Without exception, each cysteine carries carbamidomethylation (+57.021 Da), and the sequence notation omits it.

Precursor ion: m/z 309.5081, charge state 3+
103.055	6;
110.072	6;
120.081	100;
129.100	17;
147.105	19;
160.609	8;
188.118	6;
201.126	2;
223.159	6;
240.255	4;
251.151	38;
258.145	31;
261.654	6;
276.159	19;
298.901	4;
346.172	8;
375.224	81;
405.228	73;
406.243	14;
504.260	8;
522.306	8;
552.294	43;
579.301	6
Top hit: HLPGFVEK
Probability correct: 99%
Modifications: none | Chemical formula: C44H67N11O11 | Monoisotopic mass: 925.5022 Da | Precursor error: +0.3 ppm | Matched intensity: 86% | Backbone bonds with an ion: 5 of 7 | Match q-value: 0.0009 | Observed mass: 925.502 Da | Residues whose order the peaks leave open: H1-L2, E7-K8
Fragment matches: immonium H (110.072), immonium F (120.081), y1-18 (129.100), y3^2+ (188.118), a2 (223.159), b2 (251.151), y2-18 (258.145), y4^2+ (261.654), y2 (276.159), y3 (375.224), b4 (405.228), y4 (522.306), b5 (552.294), y5 (579.301)

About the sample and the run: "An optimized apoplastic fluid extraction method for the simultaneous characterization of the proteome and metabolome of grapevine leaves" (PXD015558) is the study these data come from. The sample analysed here came from Vitis vinifera. Conditions of this sample: material: leaf apoplastic fluid; extract: apoplastic proteins, methanol/ammonium acetate precipitated, in-gel trypsin digest. Proteins were digested with trypsin. The instrument was TripleTOF 6600.